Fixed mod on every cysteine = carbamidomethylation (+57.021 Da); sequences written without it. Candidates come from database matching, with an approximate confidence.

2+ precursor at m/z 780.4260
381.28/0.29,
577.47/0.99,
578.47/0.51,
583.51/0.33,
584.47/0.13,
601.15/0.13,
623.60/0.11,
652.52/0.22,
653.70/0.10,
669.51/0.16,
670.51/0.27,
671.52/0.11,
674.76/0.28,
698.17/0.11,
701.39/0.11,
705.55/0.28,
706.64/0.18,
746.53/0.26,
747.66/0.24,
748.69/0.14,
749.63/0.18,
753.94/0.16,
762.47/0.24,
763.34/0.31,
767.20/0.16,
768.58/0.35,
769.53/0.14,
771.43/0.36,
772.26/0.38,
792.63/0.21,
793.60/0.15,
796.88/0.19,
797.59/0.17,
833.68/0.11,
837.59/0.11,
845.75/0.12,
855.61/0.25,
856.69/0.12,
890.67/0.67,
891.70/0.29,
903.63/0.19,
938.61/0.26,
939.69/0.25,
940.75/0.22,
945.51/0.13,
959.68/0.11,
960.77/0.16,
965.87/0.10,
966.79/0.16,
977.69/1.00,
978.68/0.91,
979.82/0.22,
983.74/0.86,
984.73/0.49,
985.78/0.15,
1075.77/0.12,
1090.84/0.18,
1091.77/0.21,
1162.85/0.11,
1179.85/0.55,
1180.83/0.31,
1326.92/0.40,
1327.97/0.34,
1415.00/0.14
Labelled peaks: y9+ (977.69); y5+ (577.47); b9+ (983.74); y8+ (890.67); b11+ (1179.85); b9+ 13C (984.73); b12+ (1326.92); precursor-H2O++ (771.43); b12+ 13C (1327.97); b5+ (583.51); b11+ 13C (1180.83); y3+ (381.28); y8+ 13C (891.70); y12++ (674.76); y6+ (705.55); b6+ (670.51); b8+ (855.61); b6-H2O+ (652.52); y10+ (1090.84); b5+ 13C (584.47); b8+ 13C (856.69); b11-NH3+ (1162.85); b8-H2O+ (837.59); b6+ 13C (671.52); y9-H2O+ (959.68); y7+ (833.68); b6-H2O+ 13C (653.70)
Possible peptides:
- VLEQLSGQQPVFSK, almost certain, 99%
Matched intensity: 54%
Bond coverage: 9 of 13
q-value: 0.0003
Protein: 60S ribosomal protein L11 (SELMODRAFT_271568, D8SCT8)
Species: Selaginella moellendorffii
Observed mass: 1558.837 Da

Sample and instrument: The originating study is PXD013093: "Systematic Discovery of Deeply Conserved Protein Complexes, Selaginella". The sample was sourced from Selaginella moellendorffii. Digested with trypsin. Instrument for these spectra: Orbitrap Fusion Lumos. Expect fragment mass errors of up to 0.5 m/z.